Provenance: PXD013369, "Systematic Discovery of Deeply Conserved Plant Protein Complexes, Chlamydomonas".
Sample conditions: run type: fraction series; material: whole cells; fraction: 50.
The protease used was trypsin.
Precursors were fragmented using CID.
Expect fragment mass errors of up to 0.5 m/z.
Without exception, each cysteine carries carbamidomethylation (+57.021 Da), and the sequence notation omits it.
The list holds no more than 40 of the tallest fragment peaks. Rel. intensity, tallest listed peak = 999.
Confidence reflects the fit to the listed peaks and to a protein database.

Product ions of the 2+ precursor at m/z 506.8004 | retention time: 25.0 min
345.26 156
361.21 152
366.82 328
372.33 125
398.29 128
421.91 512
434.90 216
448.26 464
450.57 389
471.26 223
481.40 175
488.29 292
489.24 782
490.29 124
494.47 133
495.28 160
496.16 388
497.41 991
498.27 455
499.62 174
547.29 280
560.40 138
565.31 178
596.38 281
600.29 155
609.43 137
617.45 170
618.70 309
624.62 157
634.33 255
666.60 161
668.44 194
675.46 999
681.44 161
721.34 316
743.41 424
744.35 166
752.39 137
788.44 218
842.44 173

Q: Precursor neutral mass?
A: 1011.586 Da, calculated as (m/z − 1.00728) × 2.

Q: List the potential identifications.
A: LGVFVVHNK
Probability correct: 99%

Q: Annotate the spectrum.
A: {"y(4)": 497.41, "y(7)^2+": 421.91, "y(6)": 743.41, "y(8)^2+": 450.57, "y(5)": 596.38, "y(7)": 842.44, "y(6) isotope": 744.35, "b(7)": 752.39, "y(3)": 398.29, "y(6)^2+": 372.33}

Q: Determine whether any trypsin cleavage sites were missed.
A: No, none.

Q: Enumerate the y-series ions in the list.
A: y3, y4, y5, y6, y7 and y8.

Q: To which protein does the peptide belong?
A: Uncharacterized protein (CHLRE_04g217934v5, A0A2K3DTH0), residues 150 to 158.